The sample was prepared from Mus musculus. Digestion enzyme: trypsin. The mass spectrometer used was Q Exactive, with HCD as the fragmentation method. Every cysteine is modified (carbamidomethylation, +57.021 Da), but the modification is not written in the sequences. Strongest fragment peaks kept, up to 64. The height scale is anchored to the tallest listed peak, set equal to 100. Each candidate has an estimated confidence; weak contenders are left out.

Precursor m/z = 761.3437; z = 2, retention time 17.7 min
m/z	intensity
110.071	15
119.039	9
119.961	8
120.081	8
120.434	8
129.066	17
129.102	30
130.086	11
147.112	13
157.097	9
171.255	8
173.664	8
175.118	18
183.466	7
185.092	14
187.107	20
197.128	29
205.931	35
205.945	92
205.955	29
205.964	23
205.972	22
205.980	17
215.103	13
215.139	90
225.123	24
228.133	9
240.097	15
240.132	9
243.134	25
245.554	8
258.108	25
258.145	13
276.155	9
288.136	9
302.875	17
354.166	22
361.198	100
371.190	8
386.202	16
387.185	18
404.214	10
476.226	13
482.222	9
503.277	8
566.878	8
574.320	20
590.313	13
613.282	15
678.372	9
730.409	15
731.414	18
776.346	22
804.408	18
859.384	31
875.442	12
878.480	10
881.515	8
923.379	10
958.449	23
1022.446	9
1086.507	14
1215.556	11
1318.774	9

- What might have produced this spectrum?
  EIEQVM[+15.9949]YHDWR
Assignment confidence: 99%

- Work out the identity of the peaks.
  y(1) at 175.118 | y(2) at 361.198 | y(3) at 476.226 | y(4) at 613.282 | y(5) at 776.346 | y(6) at 923.379 | y(7) at 1022.446 | b(2) at 243.134 | y(6)-CH4SO at 859.384 | y(7)-CH4SO at 958.449 | y(8)-CH4SO at 1086.507 | y(9)-CH4SO at 1215.556 | b(2)-H2O at 225.123 | b(3)-H2O at 354.166 | b(4)-H2O at 482.222 | a(2) at 215.139 | int(IEQ) at 371.190 | Imm-H at 110.071

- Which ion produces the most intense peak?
  m/z 361.198 represents y(2), namely the last 2 residues (WR), charge 1+.

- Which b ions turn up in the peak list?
  b2.

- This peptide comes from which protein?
  Small ribosomal subunit protein mS34 (Mrps34, Q9JIK9), residues 130 to 140.